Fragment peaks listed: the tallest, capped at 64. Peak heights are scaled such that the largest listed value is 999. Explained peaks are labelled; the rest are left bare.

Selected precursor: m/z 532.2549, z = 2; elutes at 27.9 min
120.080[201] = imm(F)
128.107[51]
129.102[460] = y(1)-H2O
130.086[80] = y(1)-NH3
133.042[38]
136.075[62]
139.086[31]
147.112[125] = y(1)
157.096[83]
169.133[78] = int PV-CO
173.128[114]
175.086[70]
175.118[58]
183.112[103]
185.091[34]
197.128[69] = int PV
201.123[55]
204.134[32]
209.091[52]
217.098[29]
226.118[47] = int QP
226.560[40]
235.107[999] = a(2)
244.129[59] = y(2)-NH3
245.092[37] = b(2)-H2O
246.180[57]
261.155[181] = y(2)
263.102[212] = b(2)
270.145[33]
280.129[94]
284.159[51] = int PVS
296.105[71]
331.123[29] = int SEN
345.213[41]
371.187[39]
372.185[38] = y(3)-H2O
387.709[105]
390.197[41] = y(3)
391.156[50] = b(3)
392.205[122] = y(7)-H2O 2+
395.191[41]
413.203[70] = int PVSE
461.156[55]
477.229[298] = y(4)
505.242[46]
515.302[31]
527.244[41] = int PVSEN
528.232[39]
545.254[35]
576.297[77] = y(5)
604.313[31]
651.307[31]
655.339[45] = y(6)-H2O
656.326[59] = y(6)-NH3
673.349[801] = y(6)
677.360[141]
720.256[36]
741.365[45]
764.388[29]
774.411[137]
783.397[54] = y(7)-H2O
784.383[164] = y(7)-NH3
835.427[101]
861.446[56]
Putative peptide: DFQPVSENK
Confidence: 99%
Modifications: none
Elemental formula: C46H70N12O17
Bonds covered: 7 of 8
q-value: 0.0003
Protein's organism: Fervidobacterium pennivorans
Observed mass: 1062.495 Da
Order not shown by the fragments: D1-F2

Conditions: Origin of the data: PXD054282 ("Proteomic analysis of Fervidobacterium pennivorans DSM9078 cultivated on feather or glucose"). Taxonomy: Fervidobacterium pennivorans DSM 9078. The sample: strain: DSM 9078; genome: CP003260. The proteins were cleaved with trypsin. Instrument | Orbitrap Exploris 480.